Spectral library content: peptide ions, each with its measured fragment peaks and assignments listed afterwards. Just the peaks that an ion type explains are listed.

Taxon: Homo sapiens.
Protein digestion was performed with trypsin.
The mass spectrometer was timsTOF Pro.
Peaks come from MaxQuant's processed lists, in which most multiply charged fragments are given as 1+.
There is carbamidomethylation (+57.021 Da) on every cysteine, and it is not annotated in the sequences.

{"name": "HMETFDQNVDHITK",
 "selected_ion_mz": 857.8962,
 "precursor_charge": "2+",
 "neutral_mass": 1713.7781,
 "data": [[248.157,249,"y(2)"],[269.102,569,"b(2)"],[361.238,324,"y(3)"],[398.147,599,"b(3)"],[481.184,227,"b(4)-H2O"],[498.310,439,"y(4)"],[613.333,740,"y(5)"],[761.293,478,"b(6)"],[848.903,213,"precursor-H2O 2+"],[1354.558,571,"b(11)"],[1467.642,522,"b(12)"],[1577.729,436,"y(13)"],[1714.792,10000,"precursor"]]}
Estimated probability: 0.99

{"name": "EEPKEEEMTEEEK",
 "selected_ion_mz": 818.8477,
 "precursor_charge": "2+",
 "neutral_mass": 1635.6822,
 "data": [[387.189,216,"y(3)-H2O"],[534.234,215,"y(4)"],[635.284,216,"y(5)"],[641.276,514,"y(10) 2+"],[680.798,392,"y(11)-H2O 2+"],[725.292,590,"b(6)-NH3"],[766.329,152,"y(6)"],[871.381,141,"b(7)"],[895.370,287,"y(7)"],[1024.418,190,"y(8)"],[1103.448,221,"b(9)"],[1378.609,5220,"y(11)"],[1636.697,10000,"precursor"]]}
Estimated probability: 0.99

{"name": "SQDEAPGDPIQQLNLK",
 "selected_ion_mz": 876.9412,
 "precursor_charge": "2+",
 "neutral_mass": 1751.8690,
 "data": [[316.111,725,"DEA internal"],[331.122,1072,"b(3)"],[374.240,577,"y(3)"],[442.153,1201,"b(4)-H2O"],[460.167,1487,"b(4)"],[487.323,646,"y(4)"],[503.207,1036,"a(5)"],[513.190,603,"b(5)-H2O"],[514.181,1534,"b(5)-NH3"],[531.204,2710,"b(5)"],[615.386,651,"y(5)"],[743.443,762,"y(6)"],[800.309,1283,"b(8)"],[953.576,3342,"y(8)"],[1068.602,607,"y(9)"],[1125.632,950,"y(10)"],[1205.667,597,"y(11)-NH3"],[1222.680,10000,"y(11)"],[1293.709,911,"y(12)"]]}
Estimated probability: 0.99